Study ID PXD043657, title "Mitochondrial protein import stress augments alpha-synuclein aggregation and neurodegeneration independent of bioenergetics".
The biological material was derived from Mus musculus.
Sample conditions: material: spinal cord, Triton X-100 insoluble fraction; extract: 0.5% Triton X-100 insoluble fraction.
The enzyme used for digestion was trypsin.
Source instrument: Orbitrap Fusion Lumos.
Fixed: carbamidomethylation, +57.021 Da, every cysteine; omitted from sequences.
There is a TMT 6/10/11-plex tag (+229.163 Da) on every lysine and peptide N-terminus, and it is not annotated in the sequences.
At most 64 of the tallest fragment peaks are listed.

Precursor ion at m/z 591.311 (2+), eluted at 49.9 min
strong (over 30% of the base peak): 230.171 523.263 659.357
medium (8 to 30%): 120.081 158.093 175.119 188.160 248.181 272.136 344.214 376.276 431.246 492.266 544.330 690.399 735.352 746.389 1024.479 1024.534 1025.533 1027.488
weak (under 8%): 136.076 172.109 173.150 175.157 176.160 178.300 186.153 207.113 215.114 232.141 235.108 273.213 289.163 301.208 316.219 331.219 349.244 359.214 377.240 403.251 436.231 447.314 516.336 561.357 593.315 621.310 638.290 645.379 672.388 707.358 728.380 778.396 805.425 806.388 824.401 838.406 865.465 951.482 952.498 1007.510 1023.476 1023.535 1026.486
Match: NSLDSFGGR
Probability correct: 99%
Also possible: nothing close
Modified residues: only the fixed ones | Formula: C47[13C]4H81N14[15N]O17 | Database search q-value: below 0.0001 | Observed mass: 1180.607 Da | Residues whose order the peaks leave open: none
Peak assignments: 120.081 = immonium F, 158.093 = y1-NH3, 175.119 = y1, 215.114 = y2-NH3, 230.171 = whole tag, 232.141 = y2, 272.136 = y3-NH3, 289.163 = y3, 316.219 = a1, 344.214 = b1, 403.251 = a2, 431.246 = b2, 436.231 = y4, 516.336 = a3, 523.263 = y5, 544.330 = b3, 638.290 = y6, 659.357 = b4, 728.380 = b5-H2O, 746.389 = b5, 838.406 = y8, 1007.510 = b8